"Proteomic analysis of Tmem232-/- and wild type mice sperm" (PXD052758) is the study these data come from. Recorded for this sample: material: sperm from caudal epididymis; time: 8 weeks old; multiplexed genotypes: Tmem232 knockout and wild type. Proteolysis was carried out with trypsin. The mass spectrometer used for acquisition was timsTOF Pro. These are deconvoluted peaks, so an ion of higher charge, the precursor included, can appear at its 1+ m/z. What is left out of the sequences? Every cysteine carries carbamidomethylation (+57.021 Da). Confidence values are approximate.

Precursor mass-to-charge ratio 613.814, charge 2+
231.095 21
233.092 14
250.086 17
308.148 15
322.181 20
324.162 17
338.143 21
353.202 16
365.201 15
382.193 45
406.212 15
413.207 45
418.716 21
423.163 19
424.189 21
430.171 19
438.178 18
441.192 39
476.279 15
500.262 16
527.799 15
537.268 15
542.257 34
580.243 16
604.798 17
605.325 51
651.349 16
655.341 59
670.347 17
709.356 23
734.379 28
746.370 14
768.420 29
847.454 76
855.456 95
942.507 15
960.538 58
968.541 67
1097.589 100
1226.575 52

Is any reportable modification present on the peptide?
No, none.

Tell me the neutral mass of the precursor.
By the relation M = (m/z − 1.00728) × 2, M is 1225.613 Da.

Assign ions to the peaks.
542.26 -> y4, 655.34 -> y5 +L, 768.42 -> y6 +L, 855.46 -> y7 +S, 968.54 -> y8 +I, 1097.59 -> y9 +E, 231.10 -> a2

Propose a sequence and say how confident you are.
EEISLLEHEK, 0.99

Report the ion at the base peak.
That peak, m/z 1097.589, is y9: the last 9 residues (EISLLEHEK), charge 1+.

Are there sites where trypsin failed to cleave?
Missed sites: 0.